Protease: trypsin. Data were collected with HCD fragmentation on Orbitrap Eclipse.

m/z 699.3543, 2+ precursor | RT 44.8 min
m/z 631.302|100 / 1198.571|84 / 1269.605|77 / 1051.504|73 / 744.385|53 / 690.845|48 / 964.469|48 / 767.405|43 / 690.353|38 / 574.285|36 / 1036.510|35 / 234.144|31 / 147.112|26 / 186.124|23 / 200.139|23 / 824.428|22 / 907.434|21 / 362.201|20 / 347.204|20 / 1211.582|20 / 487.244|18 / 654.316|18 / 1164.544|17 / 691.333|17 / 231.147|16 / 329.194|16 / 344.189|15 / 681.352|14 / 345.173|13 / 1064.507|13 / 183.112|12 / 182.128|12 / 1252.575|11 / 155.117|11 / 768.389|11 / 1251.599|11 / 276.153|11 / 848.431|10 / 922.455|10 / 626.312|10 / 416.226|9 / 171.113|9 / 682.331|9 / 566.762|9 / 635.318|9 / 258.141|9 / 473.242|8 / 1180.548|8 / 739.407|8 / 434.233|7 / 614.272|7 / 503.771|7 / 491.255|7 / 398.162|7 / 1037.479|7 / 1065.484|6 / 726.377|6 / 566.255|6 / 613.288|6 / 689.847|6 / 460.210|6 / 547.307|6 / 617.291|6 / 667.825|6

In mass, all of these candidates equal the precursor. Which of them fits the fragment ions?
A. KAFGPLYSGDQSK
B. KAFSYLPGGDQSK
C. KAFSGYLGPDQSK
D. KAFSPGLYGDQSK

(C)
Matched b and y ions: 12 for A, 14 for B, 19 for C and 14 for D.

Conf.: 0.99
Fragment matches: 147.112 y1, 171.113 internal LG, 182.128 b2-18, 183.112 b2-17, 200.139 b2, 234.144 y2, 329.194 b3-18, 344.189 y3-18, 345.173 y3-17, 347.204 b3, 362.201 y3, 398.162 internal GPDQ, 416.226 b4-18, 434.233 b4, 473.242 b5-18, 491.255 b5, 574.285 y5, 613.288 y6-18, 614.272 y6-17, 617.291 b12-18^2, 631.302 y6, 654.316 b6, 690.353 p-18^2, 690.845 p-17^2, 726.377 y7-18, 739.407 a7, 744.385 y7, 767.405 b7, 824.428 b8, 964.469 y9, 1036.510 b10, 1051.504 y10, 1180.548 y11-18, 1198.571 y11, 1251.599 b12, 1252.575 y12-17, 1269.605 y12